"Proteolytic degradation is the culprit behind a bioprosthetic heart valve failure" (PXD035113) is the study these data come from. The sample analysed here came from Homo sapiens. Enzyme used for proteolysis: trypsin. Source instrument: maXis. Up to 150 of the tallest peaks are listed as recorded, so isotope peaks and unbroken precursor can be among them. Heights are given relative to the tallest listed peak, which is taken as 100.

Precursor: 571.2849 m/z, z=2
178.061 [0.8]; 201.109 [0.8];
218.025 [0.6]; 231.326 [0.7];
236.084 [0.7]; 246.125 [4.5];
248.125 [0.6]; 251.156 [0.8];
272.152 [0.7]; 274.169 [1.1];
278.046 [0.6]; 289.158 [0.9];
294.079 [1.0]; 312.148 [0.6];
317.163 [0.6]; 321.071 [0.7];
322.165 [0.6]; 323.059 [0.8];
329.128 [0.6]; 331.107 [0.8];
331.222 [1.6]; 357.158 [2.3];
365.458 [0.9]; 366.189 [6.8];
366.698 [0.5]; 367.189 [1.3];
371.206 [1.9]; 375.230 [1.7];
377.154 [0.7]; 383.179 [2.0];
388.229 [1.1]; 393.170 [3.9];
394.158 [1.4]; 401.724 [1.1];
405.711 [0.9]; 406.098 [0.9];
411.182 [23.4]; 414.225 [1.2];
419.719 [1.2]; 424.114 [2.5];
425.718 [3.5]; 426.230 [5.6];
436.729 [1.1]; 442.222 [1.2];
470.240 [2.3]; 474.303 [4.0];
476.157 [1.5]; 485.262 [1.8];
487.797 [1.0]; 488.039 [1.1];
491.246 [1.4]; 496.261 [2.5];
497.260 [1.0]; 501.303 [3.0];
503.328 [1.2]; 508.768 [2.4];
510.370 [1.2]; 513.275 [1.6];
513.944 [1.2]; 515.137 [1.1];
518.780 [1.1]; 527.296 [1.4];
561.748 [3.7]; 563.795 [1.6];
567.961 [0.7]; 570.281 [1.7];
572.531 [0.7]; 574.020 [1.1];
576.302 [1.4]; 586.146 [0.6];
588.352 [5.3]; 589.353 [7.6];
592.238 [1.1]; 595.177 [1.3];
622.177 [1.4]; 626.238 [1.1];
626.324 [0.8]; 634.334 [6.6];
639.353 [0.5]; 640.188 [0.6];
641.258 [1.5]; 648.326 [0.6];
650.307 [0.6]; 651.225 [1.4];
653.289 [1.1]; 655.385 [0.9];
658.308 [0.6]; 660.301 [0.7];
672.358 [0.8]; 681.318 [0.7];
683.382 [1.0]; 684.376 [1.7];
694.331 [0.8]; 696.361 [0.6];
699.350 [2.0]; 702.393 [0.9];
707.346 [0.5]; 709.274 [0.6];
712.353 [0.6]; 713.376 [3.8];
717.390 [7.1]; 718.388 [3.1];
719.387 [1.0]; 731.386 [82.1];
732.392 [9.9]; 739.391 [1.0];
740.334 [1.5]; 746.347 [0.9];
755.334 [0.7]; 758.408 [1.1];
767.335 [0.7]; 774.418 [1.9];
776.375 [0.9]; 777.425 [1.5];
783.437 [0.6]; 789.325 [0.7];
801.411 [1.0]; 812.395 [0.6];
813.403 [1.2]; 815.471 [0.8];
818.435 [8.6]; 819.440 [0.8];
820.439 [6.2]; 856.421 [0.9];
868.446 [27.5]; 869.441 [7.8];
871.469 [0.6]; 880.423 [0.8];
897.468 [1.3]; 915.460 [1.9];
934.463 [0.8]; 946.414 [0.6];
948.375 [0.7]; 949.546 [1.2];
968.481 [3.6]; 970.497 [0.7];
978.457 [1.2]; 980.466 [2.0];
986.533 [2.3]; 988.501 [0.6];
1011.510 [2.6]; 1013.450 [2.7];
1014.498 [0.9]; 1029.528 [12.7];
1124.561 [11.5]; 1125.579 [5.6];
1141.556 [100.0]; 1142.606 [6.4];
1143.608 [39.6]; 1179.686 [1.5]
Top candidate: C(cam)LHPC(cam)VISR (very high)
Monoisotopic mass: 1140.5532 Da; Precursor error: +1.8 ppm; Intensity explained: 50%; Cleavages seen: 6 of 8
Identified fragments: parent 1141.56 | y6 731.39 | y7 868.45 | b3 411.18 | y6 13C 732.39 | y5 634.33 | a2 246.13 | y4 474.30 | b3-H2O 393.17 | y6-H2O 713.38 | y7-H2O 2+ 425.72 | PC(cam)V internal 357.16 | PC(cam)VI internal 470.24 | b7 880.42 | b6 767.34